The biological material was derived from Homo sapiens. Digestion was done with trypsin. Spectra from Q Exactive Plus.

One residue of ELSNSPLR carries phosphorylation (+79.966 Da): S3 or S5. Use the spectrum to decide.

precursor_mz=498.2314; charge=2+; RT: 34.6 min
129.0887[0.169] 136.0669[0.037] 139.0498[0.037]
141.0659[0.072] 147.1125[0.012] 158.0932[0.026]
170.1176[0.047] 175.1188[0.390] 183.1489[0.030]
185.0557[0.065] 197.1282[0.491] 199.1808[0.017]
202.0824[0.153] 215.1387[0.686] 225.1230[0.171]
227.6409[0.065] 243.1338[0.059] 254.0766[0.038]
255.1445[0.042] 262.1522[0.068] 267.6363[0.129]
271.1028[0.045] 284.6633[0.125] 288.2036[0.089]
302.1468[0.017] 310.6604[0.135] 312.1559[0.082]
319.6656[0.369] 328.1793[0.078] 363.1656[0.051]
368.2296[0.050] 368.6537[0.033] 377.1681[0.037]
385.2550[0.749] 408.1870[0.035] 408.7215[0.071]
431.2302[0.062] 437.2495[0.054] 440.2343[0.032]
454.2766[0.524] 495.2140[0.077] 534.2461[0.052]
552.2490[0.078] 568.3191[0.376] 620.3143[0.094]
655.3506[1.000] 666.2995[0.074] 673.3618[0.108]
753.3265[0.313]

The modification sits at S5, so the peptide is ELSNS[+79.9663]PLR. For y4 at 552.2490 and y5 at 666.2995, S5 gives a match and placement on S3 gives none.

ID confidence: confident, 99%
Fragment matches:
- 158.0932: y1-17
- 175.1188: y1
- 202.0824: internal SN
- 215.1387: a2
- 225.1230: b2-18
- 227.6409: y4-98^2+
- 243.1338: b2
- 284.6633: y5-98^2+
- 288.2036: y2
- 312.1559: b3-18
- 328.1793: y6-98^2+
- 368.2296: y3-17
- 368.6537: y6-17^2+
- 377.1681: y6^2+
- 385.2550: y3
- 454.2766: y4-98
- 534.2461: y4-18
- 552.2490: y4
- 568.3191: y5-98
- 655.3506: y6-98
- 666.2995: y5
- 753.3265: y6